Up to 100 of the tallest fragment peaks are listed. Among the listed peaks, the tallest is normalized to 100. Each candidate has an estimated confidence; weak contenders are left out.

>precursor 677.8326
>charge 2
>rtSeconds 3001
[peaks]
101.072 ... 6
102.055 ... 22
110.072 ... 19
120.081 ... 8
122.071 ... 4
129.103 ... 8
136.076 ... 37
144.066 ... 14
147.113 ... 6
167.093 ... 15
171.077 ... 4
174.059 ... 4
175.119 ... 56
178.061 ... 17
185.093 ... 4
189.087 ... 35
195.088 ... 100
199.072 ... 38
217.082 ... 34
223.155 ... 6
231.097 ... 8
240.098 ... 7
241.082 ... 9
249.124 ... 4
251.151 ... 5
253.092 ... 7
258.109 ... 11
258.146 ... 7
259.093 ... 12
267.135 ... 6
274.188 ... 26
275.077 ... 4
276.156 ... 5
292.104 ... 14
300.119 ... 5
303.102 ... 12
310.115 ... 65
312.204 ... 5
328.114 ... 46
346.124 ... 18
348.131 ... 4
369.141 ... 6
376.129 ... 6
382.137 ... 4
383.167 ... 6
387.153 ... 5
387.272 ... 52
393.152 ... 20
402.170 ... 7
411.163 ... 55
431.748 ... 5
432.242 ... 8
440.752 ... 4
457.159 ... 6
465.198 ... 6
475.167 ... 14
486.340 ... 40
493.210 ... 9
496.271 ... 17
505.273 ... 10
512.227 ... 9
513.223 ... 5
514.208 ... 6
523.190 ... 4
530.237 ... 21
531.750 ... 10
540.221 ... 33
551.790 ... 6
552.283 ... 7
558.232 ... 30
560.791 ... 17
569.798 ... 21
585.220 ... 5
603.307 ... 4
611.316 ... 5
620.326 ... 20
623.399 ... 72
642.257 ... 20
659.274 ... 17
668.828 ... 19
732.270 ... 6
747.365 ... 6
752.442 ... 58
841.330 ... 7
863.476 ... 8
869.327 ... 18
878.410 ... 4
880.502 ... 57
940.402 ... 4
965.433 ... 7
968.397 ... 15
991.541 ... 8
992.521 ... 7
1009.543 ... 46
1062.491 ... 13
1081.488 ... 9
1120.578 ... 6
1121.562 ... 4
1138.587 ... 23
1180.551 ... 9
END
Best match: DTEEQEHVLVR
Assignment confidence: 99%
Other candidates: none
Modifications: none | Precursor mass error: -1.3 ppm | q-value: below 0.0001 | Precursor neutral mass: 1353.651 Da
Ions assigned:
175.119,y1
274.188,y2
387.272,y3
486.340,y4
623.399,y5
312.204,y5++
752.442,y6
880.502,y7
440.752,y7++
1009.543,y8
505.273,y8++
1138.587,y9
569.798,y9++
620.326,y10++
217.082,b2
346.124,b3
475.167,b4
732.270,b6
869.327,b7
968.397,b8
1081.488,b9
1180.551,b10
863.476,y7-NH3
431.748,y7-H2O++
432.242,y7-NH3++
991.541,y8-H2O
992.521,y8-NH3
496.271,y8-H2O++
1120.578,y9-H2O
1121.562,y9-NH3
560.791,y9-H2O++
611.316,y10-H2O++
199.072,b2-H2O
328.114,b3-H2O
457.159,b4-H2O
585.220,b5-H2O
189.087,a2
841.330,a7
940.402,a8
668.828,precursor-H2O++
231.097,internal TE
240.098,internal EQ-H2O
241.082,internal EE-H2O
258.109,internal EQ
259.093,internal EE
369.141,internal EEQ-H2O
387.153,internal EEQ
101.072,immonium Q
102.055,immonium E
110.072,immonium H
Probable second peptide in the scan: GAYPSMTQENQK (2+), giving y1 147.113, y6 747.365, y7 878.410, y8 965.433, y9 1062.491

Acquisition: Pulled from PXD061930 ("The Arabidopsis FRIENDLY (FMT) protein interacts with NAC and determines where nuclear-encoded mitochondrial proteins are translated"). The sample comes from Arabidopsis thaliana. Experimental condition: material: seedlings; time: 8 days growth, 6 h biotin labelling; medium: liquid medium; extract: streptavidin-purified biotinylated proteins, on-bead trypsin digest. The protease used was trypsin. Measured on Q Exactive Plus.